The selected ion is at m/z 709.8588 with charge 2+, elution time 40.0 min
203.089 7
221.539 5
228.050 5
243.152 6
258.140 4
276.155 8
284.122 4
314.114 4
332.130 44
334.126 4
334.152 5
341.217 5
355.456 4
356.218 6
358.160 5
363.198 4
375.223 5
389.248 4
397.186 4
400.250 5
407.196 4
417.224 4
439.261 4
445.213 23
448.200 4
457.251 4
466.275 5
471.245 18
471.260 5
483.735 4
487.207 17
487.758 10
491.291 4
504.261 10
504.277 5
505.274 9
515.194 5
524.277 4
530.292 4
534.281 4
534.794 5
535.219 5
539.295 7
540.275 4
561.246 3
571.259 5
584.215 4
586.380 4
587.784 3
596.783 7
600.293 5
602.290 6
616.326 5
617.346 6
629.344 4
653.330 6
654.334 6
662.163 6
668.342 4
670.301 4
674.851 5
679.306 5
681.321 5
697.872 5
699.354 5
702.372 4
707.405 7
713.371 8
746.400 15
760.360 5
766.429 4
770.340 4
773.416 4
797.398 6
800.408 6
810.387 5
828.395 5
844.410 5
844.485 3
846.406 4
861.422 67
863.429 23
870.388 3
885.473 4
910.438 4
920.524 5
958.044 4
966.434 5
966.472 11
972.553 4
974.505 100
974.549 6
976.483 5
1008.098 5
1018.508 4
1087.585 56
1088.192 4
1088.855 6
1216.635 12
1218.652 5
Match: AMEIIDELEVEK
Match confidence: secure
Alternative assignments: nothing close
Monoisotopic mass: 1417.7010 Da; Precursor mass error: +1.4 ppm; Matched intensity: 52%; Bond coverage: 9 of 11; From protein: Anthranilate synthase component 1 (trpE, A0A0H3C9J6); Stretches of unproven order: A1-M2, E11-K12
Peak identities: 203.09 b2 | 258.14 y2-H2O | 276.16 y2 | 314.11 b3-H2O | 332.13 b3 | 356.22 internal EII | 358.16 internal IDE | 375.22 y3 | 445.21 b4 | 471.25 internal EIID | 487.21 internal DELE | 487.76 y8++ | 504.26 y4 | 540.28 b5-H2O | 617.35 y5 | 746.40 y6 | 844.41 y7-NH3 | 861.42 y7 | 974.51 y8 | 1087.59 y9 | 1216.64 y10

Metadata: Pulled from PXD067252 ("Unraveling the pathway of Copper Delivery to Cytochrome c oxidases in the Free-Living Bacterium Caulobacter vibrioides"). The origin of the sample is Caulobacter vibrioides NA1000. Experimental condition: strain: NA1000; material: whole cells. Proteins were cut into peptides with trypsin. Which instrument? timsTOF Pro.